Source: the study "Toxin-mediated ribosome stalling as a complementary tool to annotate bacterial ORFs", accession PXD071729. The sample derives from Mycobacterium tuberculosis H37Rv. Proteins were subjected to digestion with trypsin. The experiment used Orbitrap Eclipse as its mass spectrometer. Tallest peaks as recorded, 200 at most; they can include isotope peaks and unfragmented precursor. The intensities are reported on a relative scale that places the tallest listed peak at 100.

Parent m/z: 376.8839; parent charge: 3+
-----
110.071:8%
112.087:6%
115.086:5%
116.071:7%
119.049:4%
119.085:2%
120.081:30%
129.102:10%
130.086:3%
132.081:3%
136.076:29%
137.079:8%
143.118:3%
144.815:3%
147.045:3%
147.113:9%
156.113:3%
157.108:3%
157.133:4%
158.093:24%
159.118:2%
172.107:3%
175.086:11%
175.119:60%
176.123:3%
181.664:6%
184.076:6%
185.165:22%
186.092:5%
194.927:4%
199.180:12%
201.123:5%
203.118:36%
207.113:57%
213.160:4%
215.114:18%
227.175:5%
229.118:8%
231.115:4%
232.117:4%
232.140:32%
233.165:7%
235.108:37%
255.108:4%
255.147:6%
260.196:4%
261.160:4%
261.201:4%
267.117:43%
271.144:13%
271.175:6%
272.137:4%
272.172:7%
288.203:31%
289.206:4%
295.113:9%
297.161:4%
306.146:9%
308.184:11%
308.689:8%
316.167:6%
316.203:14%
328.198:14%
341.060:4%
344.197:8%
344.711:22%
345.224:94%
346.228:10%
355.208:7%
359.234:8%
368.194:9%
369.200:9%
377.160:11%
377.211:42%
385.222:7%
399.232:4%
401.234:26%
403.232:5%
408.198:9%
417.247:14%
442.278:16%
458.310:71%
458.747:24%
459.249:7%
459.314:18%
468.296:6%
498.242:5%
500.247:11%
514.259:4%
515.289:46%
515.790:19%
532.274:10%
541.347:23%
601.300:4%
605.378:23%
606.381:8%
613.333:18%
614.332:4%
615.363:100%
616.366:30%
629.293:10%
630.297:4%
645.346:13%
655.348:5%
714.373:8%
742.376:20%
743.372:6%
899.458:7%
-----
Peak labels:
175.119	y1
288.203	y2
417.247	y3
532.274	y4
401.234	y6++
458.747	y7++
515.289	y8++
213.160	b2
157.108	y1-H2O
158.093	y1-NH3
271.175	y2-NH3
399.232	y3-H2O
514.259	y4-H2O
899.458	y7-NH3
185.165	a2
385.222	int(LDR)
500.247	int(DRID)
112.087	Imm-R-NH3
176.123	y1 iso1
289.206	y2 iso1
459.249	y7++ iso1
515.790	y8++ iso1
Peptide matches: {"VLDRIDELR": 0.99}
Modifications: none; Theoretical neutral mass: 1127.6299 Da; Mass error: -0.0 ppm; Intensity explained: 22%; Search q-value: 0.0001; Source protein: Nucleoid-associated protein EspR (espR, P9WJB7); Residues: 117-125; Organism: Mycobacterium tuberculosis; Neutral mass: 1127.630 Da